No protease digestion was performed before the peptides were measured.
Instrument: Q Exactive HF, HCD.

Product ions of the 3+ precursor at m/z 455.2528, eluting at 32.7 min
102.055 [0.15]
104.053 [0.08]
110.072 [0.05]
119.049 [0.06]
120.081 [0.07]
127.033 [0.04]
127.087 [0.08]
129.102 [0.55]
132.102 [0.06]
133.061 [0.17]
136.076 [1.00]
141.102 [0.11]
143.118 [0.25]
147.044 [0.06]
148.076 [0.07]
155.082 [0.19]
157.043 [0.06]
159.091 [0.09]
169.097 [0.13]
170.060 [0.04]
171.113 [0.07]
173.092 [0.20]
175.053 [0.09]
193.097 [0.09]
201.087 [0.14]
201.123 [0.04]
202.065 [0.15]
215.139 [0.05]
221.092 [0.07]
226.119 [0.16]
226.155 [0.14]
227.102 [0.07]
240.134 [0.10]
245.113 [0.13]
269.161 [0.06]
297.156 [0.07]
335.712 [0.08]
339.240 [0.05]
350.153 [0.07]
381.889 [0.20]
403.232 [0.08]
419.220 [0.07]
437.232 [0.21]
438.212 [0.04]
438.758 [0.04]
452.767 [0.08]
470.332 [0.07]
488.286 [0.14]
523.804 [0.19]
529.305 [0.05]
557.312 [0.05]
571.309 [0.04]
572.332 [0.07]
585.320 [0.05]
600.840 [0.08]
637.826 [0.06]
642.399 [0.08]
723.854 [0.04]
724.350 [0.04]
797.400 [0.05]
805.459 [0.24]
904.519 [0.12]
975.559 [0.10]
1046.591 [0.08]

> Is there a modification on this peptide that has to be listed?
None.

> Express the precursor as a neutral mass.
Neutral mass: 1362.737 Da; formula: (m/z − 1.00728) × 3.

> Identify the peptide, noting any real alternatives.
YGPAAVYLRKPE
Assignment confidence: confident
Not ruled out: -

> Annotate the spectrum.
immonium E (102.055), immonium Y (136.076), a2 (193.097), b2 (221.092), internal-GPA (226.119), y2-H2O (227.102), internal-PAA (240.134), y2 (245.113), internal-GPAA (297.156), y10 3+ (381.889), y6 2+ (403.232), y7 2+ (452.767), y8 2+ (488.286), y9 2+ (523.804), y4 (529.305), y10 2+ (572.332), y11 2+ (600.840), y5 (642.399), y6 (805.459), y7 (904.519), y8 (975.559), y9 (1046.591)